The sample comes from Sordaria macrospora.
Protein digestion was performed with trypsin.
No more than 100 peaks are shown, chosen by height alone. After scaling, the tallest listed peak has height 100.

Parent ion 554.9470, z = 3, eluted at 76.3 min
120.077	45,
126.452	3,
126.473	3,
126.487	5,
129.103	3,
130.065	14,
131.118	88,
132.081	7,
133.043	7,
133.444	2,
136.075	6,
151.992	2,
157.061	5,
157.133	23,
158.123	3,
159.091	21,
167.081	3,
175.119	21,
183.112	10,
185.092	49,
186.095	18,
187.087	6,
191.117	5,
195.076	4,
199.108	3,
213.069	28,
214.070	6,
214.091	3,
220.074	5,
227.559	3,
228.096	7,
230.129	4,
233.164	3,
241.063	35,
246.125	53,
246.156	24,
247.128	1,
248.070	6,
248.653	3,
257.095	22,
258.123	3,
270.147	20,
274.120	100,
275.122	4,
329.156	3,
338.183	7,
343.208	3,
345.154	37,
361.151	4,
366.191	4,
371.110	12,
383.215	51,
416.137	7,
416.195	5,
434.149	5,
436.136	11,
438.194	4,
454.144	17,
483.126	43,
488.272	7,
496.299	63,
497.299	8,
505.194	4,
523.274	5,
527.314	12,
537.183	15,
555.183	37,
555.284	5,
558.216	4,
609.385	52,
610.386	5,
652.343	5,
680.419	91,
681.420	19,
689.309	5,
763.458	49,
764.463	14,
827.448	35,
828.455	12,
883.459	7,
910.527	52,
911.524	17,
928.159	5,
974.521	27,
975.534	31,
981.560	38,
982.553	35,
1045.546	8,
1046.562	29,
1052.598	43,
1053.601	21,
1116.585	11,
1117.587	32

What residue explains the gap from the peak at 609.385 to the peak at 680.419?
The difference is 71.034, which corresponds to alanine (A), residue mass 71.037.

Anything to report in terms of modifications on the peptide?
Yes, as follows: carbamidomethylation on C2 and oxidation on M8.

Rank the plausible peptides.
LC(+57.02)SWAAFM(+15.99)ALLHAR
Chance of being right: 0.99

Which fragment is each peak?
* 133.043 = imm(C(cam))
* 159.091 = imm(W)
* 175.119 = y1
* 246.125 = a2
* 246.156 = y2
* 247.128 = a2 iso1
* 248.653 = y4^2
* 274.120 = b2
* 275.122 = b2 iso1
* 345.154 = internal SWA
* 361.151 = b3
* 366.191 = y3-NH3
* 383.215 = y3
* 416.137 = internal C(+57.02)SW-H2O
* 416.195 = internal SWAA
* 434.149 = internal C(+57.02)SW
* 496.299 = y4
* 497.299 = y4 iso1
* 523.274 = y9^2
* 609.385 = y5
* 610.386 = y5 iso1
* 680.419 = y6
* 681.420 = y6 iso1
* 689.309 = b6
* 763.458 = y7-CH4SO
* 764.463 = y7-CH4SO iso1
* 827.448 = y7
* 828.455 = y7 iso1
* 910.527 = y8-CH4SO
* 911.524 = y8-CH4SO iso1
* 974.521 = y8
* 981.560 = y9-CH4SO
* 1045.546 = y9
* 1052.598 = y10-CH4SO
* 1053.601 = y10-CH4SO iso1
* 1116.585 = y10

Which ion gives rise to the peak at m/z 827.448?
m/z 827.448 is identified as y7, representing the last 7 residues (MALLHAR), charge 1+.